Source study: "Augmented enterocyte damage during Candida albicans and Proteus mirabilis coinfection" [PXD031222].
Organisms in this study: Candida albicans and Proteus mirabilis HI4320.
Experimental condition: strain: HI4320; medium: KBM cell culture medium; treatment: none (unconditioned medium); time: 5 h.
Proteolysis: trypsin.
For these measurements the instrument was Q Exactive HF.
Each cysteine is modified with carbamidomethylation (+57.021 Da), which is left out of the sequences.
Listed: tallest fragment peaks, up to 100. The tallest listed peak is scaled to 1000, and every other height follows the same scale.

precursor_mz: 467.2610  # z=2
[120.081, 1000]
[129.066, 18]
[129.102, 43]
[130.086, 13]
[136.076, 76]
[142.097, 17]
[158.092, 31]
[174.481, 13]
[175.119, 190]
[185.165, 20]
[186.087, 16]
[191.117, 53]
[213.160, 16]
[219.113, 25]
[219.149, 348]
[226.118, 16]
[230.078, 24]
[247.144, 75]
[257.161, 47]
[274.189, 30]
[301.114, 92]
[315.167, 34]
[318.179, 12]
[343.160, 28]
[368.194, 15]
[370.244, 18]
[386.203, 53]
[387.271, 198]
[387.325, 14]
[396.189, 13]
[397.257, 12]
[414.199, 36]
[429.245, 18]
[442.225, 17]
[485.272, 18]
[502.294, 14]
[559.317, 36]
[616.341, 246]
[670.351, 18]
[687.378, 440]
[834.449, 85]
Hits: {"VFAGGDIVR": 0.99}
Molecular formula: C42H68N12O12
Precursor mass error: -0.6 ppm
Share of listed intensity explained: 89%
Cleavages seen: 8 of 8
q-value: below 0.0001
Protein: Glutamate synthase [NADPH] small chain (gltD, B4EXM6)
Location: 433-441
Observed mass: 932.507 Da
Order not shown by the fragments: none
Fragment matches: 175.12 [y1 +R], 274.19 [y2 +V], 387.27 [y3 +I], 502.29 [y4 +D], 559.32 [y5 +G], 616.34 [y6 +G], 687.38 [y7 +A], 834.45 [y8 +F], 247.14 [b2 +VF], 318.18 [b3 +A], 158.09 [y1-NH3], 257.16 [y2-NH3], 370.24 [y3-NH3], 485.27 [y4-NH3], 670.35 [y7-NH3], 219.15 [a2], 129.07 [int. AG], 185.17 [int. IV-CO], 186.09 [int. AGG], 191.12 [int. FA-CO], 213.16 [int. IV], 219.11 [int. FA], 230.08 [int. GGD], 301.11 [int. AGGD], 343.16 [int. GGDI], 120.08 [immonium F]